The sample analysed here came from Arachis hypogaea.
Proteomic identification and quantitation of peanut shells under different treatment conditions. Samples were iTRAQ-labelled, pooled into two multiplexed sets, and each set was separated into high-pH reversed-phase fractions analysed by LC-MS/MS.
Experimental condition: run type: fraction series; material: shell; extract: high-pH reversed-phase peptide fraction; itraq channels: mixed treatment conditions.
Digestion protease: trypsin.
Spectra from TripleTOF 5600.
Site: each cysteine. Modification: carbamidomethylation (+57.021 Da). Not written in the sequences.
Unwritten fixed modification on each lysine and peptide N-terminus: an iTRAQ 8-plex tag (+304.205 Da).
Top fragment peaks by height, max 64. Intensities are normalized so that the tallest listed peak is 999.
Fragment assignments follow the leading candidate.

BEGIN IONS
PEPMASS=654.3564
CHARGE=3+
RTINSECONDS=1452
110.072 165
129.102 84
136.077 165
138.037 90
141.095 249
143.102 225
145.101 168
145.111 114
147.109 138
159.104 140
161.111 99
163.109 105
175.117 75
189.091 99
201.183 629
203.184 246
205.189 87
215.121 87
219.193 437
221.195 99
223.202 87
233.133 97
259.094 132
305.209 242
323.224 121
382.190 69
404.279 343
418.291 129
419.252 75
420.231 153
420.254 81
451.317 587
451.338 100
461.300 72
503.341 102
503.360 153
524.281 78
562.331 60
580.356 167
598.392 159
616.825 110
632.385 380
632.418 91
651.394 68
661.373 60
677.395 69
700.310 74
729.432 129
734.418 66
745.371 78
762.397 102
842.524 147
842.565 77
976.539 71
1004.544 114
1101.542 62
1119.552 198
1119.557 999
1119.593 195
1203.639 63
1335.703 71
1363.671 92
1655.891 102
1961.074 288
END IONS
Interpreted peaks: y1 (451.32); y2 (598.39); y3 (729.43); y4 (842.52); b1 (420.23); b4 (762.40); b6 (1004.54); b7 (1119.56); b8^2 (616.83); b9 (1363.67); b4-NH3 (745.37); b7-H2O (1101.54); a6 (976.54)
Match: DRGELEDIMFK
Reliability: 0.99
Modifications: only the fixed ones | Calculated monoisotopic mass: 1960.0549 Da | Precursor error: -3.8 ppm | Bonds covered: 7 of 10 | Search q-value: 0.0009 | Measured neutral mass: 1960.047 Da | Residues the ladder does not order: R2-E4, L5-E6